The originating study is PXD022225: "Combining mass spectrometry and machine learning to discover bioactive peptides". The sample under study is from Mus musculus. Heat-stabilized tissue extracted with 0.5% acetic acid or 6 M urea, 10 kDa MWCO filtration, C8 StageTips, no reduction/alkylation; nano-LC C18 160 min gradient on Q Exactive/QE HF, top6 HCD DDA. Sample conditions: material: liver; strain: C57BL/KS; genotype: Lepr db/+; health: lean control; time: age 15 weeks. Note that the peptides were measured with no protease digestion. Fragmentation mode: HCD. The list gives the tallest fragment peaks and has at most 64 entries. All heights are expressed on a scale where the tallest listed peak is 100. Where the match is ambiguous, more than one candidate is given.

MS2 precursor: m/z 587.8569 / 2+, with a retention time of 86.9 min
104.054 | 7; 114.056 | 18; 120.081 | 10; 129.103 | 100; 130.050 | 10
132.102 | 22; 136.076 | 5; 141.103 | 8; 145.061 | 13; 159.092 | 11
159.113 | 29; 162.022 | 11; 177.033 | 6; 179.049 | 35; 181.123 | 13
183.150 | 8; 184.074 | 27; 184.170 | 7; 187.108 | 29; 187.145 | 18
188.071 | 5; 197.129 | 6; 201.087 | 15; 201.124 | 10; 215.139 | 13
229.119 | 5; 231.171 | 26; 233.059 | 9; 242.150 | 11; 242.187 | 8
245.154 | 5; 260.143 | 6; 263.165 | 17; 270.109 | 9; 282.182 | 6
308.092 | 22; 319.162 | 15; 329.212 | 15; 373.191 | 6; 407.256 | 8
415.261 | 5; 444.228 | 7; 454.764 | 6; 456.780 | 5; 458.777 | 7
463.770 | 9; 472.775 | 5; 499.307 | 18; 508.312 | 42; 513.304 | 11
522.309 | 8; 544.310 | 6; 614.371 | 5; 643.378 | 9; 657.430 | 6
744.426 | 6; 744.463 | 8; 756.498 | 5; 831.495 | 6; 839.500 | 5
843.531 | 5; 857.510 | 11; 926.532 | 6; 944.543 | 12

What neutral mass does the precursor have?
The value is 1173.699 Da, the product of (m/z − 1.00728) and 2.

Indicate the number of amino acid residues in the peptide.
11 amino acid residues.

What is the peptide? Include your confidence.
- (ac)-ASSKKVTLSVL (secure, 99%)

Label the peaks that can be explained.
y2: 231.171
y1: 132.102
b1: 114.056
b2: 201.087
b9: 944.543
b10-H2O^2+: 513.304
b8: 857.510
b9-H2O^2+: 463.770
b6: 643.378
b3-H2O: 270.109
b10^2+: 522.309
b7: 744.426
b9-H2O: 926.532
b5: 544.310
b9^2+: 472.775
b8-H2O: 839.500